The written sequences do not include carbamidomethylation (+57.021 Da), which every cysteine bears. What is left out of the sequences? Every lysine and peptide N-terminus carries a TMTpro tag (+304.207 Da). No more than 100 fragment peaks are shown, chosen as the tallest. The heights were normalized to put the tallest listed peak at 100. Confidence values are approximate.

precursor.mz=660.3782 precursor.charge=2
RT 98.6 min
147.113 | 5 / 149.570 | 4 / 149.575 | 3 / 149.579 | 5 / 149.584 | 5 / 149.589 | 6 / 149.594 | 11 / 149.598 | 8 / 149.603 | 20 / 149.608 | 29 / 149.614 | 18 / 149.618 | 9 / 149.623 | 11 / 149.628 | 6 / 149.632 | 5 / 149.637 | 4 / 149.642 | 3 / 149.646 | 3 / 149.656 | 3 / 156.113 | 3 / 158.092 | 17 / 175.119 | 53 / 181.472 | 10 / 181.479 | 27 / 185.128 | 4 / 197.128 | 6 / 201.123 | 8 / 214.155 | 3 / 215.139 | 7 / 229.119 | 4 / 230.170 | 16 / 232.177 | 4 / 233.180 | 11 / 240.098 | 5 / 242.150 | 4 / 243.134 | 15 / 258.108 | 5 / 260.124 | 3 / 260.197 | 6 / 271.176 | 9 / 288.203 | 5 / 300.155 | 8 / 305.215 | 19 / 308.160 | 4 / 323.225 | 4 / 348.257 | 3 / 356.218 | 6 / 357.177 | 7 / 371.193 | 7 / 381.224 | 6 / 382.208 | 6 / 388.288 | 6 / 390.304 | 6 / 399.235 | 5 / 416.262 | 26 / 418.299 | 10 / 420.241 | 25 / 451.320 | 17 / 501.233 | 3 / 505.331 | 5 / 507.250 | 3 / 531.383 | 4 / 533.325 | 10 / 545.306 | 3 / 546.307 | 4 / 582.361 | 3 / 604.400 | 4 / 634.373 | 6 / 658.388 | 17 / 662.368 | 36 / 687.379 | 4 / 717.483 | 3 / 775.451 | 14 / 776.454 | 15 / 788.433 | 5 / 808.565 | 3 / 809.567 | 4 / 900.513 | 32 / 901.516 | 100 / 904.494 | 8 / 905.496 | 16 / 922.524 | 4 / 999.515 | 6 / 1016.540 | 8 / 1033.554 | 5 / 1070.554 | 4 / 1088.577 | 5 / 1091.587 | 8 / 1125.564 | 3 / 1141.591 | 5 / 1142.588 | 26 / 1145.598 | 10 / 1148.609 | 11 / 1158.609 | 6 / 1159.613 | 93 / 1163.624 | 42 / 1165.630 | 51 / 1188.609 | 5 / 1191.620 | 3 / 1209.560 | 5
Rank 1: DLELEQLR (99%)
Elemental formula: C51[13C]7H99N13[15N]2O19 | Monoisotopic mass: 1318.7417 Da | Error: +0.1 ppm | Explained intensity: 26% | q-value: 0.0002 | Stretches of unproven order: none
Fragment ions:
y1: 175.119
y2: 288.203
y3: 416.262
y4: 545.306
y5: 658.388
y7: 900.513
b1: 420.241
b2: 533.325
b3: 662.368
b4: 775.451
b5: 904.494
y1-NH3: 158.092
y2-NH3: 271.176
y3-NH3: 399.235
a2: 505.331
a3: 634.373
int(LEL): 356.218
int(LEQ): 371.193
cleaved tag: 305.215

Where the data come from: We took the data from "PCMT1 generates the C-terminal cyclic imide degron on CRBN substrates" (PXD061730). Organisms in this study: Homo sapiens and Mus musculus. Sample details: run type: fraction series; material: hippocampus; tmt channels: wild type and Crbn knockout mice (4 each); fraction: 14. Digested with trypsin. MS2 spectra: HCD, acquired on Orbitrap Eclipse.